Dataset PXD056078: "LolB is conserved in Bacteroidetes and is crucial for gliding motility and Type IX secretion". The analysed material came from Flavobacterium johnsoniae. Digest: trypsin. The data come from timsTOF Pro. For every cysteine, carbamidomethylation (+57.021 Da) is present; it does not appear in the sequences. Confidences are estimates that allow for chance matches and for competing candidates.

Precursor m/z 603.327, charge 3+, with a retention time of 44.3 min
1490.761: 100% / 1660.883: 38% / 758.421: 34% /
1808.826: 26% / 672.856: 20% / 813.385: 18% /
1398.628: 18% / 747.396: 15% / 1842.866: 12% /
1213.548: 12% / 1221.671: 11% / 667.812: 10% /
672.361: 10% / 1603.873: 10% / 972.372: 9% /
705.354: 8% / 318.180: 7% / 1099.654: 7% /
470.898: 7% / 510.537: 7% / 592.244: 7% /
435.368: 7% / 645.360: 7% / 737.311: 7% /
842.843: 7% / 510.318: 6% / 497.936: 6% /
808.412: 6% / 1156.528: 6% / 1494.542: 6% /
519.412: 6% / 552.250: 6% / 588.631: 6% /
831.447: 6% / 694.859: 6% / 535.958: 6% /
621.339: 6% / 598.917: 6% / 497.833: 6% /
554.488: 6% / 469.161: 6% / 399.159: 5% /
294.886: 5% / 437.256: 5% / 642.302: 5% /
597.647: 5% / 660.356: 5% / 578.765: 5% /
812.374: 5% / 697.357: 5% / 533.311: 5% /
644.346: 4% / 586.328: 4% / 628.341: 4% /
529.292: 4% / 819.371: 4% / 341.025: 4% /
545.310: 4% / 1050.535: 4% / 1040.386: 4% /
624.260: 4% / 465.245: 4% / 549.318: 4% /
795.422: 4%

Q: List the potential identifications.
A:
* FGIFGDGKEVPQLAMAK (0.90)

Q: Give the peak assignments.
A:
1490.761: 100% y14 / 1660.883: 38% y16 / 758.421: 34% y7 /
1808.826: 26% ? / 672.856: 20% ? / 813.385: 18% ? /
1398.628: 18% ? / 747.396: 15% ? / 1842.866: 12% ? /
1213.548: 12% ? / 1221.671: 11% ? / 667.812: 10% ? /
672.361: 10% y13²⁺ / 1603.873: 10% y15 / 972.372: 9% ? /
705.354: 8% ? / 318.180: 7% b3 / 1099.654: 7% ? /
470.898: 7% ? / 510.537: 7% ? / 592.244: 7% ? /
435.368: 7% ? / 645.360: 7% ? / 737.311: 7% ? /
842.843: 7% ? / 510.318: 6% ? / 497.936: 6% ? /
808.412: 6% ? / 1156.528: 6% ? / 1494.542: 6% ? /
519.412: 6% ? / 552.250: 6% ? / 588.631: 6% ? /
831.447: 6% ? / 694.859: 6% b13²⁺ / 535.958: 6% ? /
621.339: 6% ? / 598.917: 6% ? / 497.833: 6% ? /
554.488: 6% ? / 469.161: 6% ? / 399.159: 5% ? /
294.886: 5% ? / 437.256: 5% a4 / 642.302: 5% ? /
597.647: 5% p-NH3³⁺ / 660.356: 5% ? / 578.765: 5% ? /
812.374: 5% ? / 697.357: 5% ? / 533.311: 5% y5 /
644.346: 4% y6-NH3 / 586.328: 4% y11²⁺ / 628.341: 4% ? /
529.292: 4% ? / 819.371: 4% ? / 341.025: 4% ? /
545.310: 4% ? / 1050.535: 4% b10 / 1040.386: 4% ? /
624.260: 4% ? / 465.245: 4% b4 / 549.318: 4% ? /
795.422: 4% ?

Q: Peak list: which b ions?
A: b3, b4, b10 and b13.

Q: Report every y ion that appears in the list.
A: y5, y7, y11, y13, y14, y15 and y16.

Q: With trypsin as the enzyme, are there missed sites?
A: The peptide has 1, after K8.

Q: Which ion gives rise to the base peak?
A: m/z 1490.761 corresponds to y14, i.e. the last 14 residues (FGDGKEVPQLAMAK), charge 1+.